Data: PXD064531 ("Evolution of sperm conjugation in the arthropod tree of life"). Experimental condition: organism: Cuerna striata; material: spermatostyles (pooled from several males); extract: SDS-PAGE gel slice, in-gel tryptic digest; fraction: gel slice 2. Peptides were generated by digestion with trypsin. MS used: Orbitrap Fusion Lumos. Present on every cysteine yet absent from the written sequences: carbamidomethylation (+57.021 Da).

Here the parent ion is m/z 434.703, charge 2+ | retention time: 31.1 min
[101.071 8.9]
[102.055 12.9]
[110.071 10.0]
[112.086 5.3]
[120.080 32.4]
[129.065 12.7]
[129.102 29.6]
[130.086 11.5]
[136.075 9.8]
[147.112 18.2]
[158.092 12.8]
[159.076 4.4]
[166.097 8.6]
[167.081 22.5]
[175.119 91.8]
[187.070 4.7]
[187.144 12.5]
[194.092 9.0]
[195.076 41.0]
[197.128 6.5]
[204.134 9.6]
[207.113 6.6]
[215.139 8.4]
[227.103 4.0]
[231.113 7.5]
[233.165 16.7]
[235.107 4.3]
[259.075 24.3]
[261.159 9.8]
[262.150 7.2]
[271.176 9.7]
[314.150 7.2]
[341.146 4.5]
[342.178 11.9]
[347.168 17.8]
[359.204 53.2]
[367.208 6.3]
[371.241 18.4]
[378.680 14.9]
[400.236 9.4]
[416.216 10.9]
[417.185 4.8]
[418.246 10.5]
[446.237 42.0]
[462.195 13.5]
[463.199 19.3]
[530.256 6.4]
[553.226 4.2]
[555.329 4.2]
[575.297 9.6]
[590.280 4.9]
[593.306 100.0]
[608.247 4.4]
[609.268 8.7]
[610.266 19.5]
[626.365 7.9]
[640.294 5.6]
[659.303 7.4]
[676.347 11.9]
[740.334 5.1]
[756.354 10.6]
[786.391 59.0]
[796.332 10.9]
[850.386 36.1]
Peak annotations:
| m/z | ion |
|---|---|
| 101.071 | a1 |
| 112.086 | immonium R-NH3 |
| 120.080 | immonium F |
| 158.092 | y1-NH3 |
| 175.119 | y1 |
| 259.075 | b2-NH3 |
| 262.150 | y2 |
| 342.178 | y3-NH3 |
| 359.204 | y3 |
| 446.237 | y4 |
| 575.297 | y5-H2O |
| 593.306 | y5 |
| 740.334 | y6 |
Assignment: QM(ox)FSPSR (near certain, 99%)
Modified residues: oxidation on M2 | Calculated mass: 867.3909 Da | Backbone bonds with an ion: 6 of 6 | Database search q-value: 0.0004